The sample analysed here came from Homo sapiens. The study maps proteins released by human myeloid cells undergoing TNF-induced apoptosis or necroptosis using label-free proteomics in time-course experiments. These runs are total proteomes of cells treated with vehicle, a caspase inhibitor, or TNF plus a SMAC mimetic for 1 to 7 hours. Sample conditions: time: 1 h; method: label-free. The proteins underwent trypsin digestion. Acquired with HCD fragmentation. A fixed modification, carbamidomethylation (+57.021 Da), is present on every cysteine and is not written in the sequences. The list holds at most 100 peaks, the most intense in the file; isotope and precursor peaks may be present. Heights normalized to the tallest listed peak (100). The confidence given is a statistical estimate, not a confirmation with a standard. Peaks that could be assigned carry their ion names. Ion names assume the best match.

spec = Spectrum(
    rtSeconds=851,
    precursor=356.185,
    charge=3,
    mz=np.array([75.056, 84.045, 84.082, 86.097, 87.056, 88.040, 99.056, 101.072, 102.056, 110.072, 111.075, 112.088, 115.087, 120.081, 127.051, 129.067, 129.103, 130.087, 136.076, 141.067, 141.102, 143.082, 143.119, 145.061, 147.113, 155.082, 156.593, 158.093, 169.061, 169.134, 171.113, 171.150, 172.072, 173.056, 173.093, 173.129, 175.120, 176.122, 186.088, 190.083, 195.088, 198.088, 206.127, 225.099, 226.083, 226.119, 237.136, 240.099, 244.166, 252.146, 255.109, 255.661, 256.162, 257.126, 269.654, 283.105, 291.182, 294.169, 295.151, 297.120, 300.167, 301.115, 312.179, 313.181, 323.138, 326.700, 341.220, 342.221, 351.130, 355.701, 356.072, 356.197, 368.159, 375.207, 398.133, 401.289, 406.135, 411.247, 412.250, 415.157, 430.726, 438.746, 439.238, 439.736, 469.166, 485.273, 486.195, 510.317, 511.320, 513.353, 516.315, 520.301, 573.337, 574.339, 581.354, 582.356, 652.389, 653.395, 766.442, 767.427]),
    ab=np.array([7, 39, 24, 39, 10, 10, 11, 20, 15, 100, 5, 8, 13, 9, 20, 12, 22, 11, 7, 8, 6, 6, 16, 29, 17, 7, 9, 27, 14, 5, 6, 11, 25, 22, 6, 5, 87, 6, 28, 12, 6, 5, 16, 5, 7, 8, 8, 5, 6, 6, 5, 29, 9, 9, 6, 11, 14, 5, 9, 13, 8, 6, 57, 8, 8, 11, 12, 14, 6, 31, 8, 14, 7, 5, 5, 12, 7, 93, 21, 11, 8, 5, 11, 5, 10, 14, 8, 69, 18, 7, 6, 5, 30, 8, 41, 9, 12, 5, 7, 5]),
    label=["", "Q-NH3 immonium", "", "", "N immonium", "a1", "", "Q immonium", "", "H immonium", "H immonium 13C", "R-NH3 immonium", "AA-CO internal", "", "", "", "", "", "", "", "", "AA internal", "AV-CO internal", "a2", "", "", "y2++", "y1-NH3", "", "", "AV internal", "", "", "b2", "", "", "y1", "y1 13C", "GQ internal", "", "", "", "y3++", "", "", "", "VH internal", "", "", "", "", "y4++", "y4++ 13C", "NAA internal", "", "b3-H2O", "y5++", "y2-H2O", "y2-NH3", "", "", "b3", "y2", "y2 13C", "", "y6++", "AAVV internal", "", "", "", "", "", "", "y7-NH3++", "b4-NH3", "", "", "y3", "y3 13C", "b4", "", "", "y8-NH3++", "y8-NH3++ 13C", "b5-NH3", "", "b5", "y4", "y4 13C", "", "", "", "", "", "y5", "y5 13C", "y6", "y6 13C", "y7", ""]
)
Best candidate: N[+0.9840]GQNAAVVHR
Conf.: good, 90%
Runners-up: NGQ[+0.9840]NAAVVHR, speculative, 5%
Mods: deamidation on N1 | Matched intensity: 63% | Backbone bonds with an ion: 8 of 9 | Neutral mass: 1065.533 Da | Residues the ladder does not order: N1-G2